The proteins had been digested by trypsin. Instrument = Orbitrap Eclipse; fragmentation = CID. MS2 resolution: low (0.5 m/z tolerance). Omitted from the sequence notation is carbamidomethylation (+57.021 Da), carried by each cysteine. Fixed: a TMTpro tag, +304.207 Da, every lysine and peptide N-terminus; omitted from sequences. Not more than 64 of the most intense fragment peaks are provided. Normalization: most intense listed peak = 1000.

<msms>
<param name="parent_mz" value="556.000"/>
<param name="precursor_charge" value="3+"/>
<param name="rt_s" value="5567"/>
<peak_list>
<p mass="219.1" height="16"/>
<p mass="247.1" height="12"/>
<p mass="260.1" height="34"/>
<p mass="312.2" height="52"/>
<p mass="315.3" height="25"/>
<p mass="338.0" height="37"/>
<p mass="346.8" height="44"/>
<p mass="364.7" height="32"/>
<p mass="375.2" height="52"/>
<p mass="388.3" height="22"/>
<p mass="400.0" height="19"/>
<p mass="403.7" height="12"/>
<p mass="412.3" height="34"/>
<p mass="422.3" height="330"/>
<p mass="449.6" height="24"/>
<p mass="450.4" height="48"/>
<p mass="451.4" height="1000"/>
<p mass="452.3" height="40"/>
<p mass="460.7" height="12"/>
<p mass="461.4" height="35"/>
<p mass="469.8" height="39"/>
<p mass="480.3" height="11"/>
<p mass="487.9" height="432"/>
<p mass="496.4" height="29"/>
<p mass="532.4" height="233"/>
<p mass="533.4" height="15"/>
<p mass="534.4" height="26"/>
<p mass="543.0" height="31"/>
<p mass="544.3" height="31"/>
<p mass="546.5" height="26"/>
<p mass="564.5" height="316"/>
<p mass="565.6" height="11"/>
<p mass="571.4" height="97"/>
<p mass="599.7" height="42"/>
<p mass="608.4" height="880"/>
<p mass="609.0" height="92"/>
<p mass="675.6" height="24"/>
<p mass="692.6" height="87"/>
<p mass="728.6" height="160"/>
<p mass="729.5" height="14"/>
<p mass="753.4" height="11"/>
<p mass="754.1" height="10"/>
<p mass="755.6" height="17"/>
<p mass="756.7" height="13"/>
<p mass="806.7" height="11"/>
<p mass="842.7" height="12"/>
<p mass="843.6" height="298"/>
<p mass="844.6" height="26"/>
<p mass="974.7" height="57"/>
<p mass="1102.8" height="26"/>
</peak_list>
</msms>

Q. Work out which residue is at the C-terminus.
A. Lysine [K].

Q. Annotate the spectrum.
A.
* 451.4 = y1+
* 564.5 = y2+
* 692.6 = y3+
* 346.8 = y3++
* 412.3 = y4++
* 469.8 = y5++
* 532.4 = b2+
* 728.6 = b4+
* 843.6 = b5+
* 422.3 = b5++
* 974.7 = b6+
* 487.9 = b6++
* 1102.8 = b7+
* 608.4 = b8++
* 546.5 = y2-H2O+
* 675.6 = y3-NH3+
* 543.0 = b7-H2O++
* 452.3 = y1+ 13C
* 533.4 = b2+ 13C
* 565.6 = y2+ 13C
* 729.5 = b4+ 13C
* 844.6 = b5+ 13C

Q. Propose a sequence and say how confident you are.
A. NLPVDMQLK (almost certain)